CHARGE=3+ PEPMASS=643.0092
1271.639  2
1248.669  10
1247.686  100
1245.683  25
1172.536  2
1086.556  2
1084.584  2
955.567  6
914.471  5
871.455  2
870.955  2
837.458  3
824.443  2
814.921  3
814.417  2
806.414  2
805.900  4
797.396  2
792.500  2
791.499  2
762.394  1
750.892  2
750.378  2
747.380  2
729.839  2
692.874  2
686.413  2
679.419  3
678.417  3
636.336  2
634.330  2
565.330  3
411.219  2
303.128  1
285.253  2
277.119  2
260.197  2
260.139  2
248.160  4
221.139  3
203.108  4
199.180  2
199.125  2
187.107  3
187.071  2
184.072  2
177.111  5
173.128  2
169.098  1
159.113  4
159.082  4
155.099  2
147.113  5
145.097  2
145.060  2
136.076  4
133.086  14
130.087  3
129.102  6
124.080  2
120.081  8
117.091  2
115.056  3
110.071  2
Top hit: VSLQDIK(+57.02)DFADKVYTK
Confidence: 0.70
Alternative assignments: something unlisted (0.30)
Ions assigned:
147.113: y1
248.160: y2
411.219: y3
824.443: y7
1086.556: y9
1271.639: y10
636.336: y10++
692.874: y11++
750.378: y12++
814.417: y13++
870.955: y14++
914.471: y15++
187.107: b2
129.102: y1-H2O
130.087: y1-NH3
805.900: y13-NH3++
169.098: b2-H2O
159.113: a2
120.081: Imm-F
136.076: Imm-Y
814.921: y13++ M+1
871.455: y14++ M+1

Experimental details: Biological source: Saccharomyces cerevisiae. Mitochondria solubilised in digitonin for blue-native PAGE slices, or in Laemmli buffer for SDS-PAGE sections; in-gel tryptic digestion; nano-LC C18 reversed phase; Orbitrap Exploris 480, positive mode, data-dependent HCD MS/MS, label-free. Conditions of this sample: material: mitochondria. Protease used: trypsin. Instrument = Orbitrap Exploris 480.